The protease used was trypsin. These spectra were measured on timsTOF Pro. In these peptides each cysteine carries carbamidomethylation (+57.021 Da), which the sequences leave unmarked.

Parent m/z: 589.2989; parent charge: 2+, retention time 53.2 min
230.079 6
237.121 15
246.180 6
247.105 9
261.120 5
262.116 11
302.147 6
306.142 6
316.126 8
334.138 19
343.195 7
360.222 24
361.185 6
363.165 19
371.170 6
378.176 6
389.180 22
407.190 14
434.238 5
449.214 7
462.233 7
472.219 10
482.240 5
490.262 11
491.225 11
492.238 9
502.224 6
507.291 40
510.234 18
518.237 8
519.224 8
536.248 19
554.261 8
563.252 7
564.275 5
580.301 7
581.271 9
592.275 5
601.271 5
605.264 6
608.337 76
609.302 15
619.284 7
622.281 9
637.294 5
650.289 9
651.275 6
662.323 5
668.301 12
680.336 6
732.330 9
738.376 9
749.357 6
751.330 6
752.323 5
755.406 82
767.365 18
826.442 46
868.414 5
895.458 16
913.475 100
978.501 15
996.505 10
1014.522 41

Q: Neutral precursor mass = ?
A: Multiplying (m/z − 1.00728) by 2 gives a neutral mass of 1176.583 Da.

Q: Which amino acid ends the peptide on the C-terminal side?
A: K, lysine.

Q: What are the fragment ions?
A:
| m/z | ion |
|---|---|
| 237.121 | a2 |
| 246.180 | y2 |
| 247.105 | b2-H2O |
| 262.116 | int(FN) |
| 306.142 | int(SAF) |
| 334.138 | b3-H2O |
| 343.195 | y3-NH3 |
| 360.222 | y3 |
| 361.185 | int(FNV) |
| 363.165 | int(TFN) |
| 407.190 | int(TSAF) |
| 462.233 | int(TFNV) |
| 490.262 | y4-NH3 |
| 507.291 | y4 |
| 510.234 | int(FTFN) |
| 608.337 | y5 |
| 738.376 | y6-NH3 |
| 755.406 | y6 |
| 826.442 | y7 |
| 895.458 | y8-H2O |
| 913.475 | y8 |
| 996.505 | y9-H2O |
| 1014.522 | y9 |

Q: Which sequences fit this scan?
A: YTSAFTFNVK (confident, 99%)

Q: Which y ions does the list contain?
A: y2, y3, y4, y5, y6, y7, y8 and y9.

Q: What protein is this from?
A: Galactose-specific lectin nattectin-like (LOC109058398, A0A8C1NTK1, Cyprinus carpio), residues 169 to 178.

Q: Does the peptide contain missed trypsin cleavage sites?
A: Missed sites: 0.

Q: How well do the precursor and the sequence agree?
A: The mass error is +1.5 ppm, as the calculated m/z is 589.2980.